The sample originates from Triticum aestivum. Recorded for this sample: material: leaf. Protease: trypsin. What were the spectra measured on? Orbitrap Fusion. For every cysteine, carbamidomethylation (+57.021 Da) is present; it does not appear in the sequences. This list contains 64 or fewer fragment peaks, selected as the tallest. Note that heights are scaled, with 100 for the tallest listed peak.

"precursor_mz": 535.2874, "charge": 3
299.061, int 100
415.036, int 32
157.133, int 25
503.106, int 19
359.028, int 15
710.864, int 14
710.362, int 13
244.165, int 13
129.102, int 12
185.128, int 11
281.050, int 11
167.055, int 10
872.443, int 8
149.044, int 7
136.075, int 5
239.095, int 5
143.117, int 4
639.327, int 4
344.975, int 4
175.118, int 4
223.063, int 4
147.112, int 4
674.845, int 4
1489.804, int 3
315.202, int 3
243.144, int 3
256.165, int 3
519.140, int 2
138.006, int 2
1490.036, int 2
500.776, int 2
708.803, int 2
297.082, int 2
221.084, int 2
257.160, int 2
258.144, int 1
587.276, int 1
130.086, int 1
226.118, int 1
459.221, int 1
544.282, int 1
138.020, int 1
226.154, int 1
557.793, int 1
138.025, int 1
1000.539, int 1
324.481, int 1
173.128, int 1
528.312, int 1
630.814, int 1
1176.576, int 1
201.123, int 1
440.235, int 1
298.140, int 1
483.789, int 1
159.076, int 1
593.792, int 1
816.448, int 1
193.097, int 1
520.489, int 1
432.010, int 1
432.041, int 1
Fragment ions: y1 (147.112), y2 (244.165), y3 (315.202), y6 (528.312), y10 (872.443), y11 (1000.539), y11++ (500.776), y12++ (557.793), y13++ (639.327), y14++ (674.845), y15++ (710.362), b2 (185.128), b3 (256.165), y1-H2O (129.102), y1-NH3 (130.086), y2-H2O (226.154), y13-NH3++ (630.814), b6-NH3 (587.276), a2 (157.133), imm. Y (136.075), y15++ 13C (710.864)
Top candidate: AIAAYNKGESAAAAAPK
P(correct): 0.99
Modified residues: none
Calculated mass: 1602.8366 Da
Precursor error: +2.4 ppm
Matched intensity: 34%
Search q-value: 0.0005
Measured neutral mass: 1602.840 Da